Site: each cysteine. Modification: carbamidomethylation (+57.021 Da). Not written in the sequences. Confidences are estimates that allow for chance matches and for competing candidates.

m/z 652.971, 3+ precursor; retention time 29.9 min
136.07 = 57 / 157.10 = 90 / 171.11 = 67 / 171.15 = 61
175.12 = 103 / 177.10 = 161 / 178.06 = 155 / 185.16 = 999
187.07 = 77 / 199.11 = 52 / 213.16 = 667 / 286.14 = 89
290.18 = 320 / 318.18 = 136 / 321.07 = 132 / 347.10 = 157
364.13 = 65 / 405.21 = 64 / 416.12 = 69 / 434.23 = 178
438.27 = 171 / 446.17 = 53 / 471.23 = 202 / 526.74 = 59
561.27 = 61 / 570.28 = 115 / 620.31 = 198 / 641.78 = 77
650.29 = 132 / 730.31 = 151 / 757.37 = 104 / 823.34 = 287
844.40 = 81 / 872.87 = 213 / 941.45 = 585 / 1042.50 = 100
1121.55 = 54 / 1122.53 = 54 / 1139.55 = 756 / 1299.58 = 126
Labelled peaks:
ion	m/z
y1	175.12
y4	434.23
y5	620.31
y6	757.37
y7	844.40
y8	941.45
y8++	471.23
y9	1042.50
y10	1139.55
y10++	570.28
y11	1299.58
y11++	650.29
y12++	730.31
y14++	823.34
y15++	872.87
b2	213.16
y10-H2O	1121.55
y10-NH3	1122.53
y10-H2O++	561.27
y11-NH3++	641.78
a2	185.16
internal VG	157.10
internal PT-CO	171.11
internal GE	187.07
internal PT	199.11
internal VGE	286.14
internal CC	321.07
internal GEC	347.10
internal VGEC	446.17
Sequence: LVVGECCPTPSHWSATR
ID confidence: near certain, 99%
PTMs: only the fixed ones
Chemical formula: C83H129N25O26S2
Matched intensity: 82%
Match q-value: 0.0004
Protein match: Multifunctional protein CAD (CAD, P27708)
Protein positions: 86-102
Species: Homo sapiens
Termini: one end was not made by the enzyme
Order taken from the database: L1-V2, G4-E5, S14-T16

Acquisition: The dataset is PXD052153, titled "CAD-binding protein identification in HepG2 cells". The origin of the sample is Homo sapiens. Sample conditions: strain: HepG2; material: cell lysate; genotype: stable expression of FLAG-tagged CAD; treatment: pull-down with bait FLAG-CAD; extract: anti-FLAG M2 affinity purification, on-bead tryptic digest. Protease used: trypsin. Mass spectrometer: Q Exactive. Fragmentation method: HCD.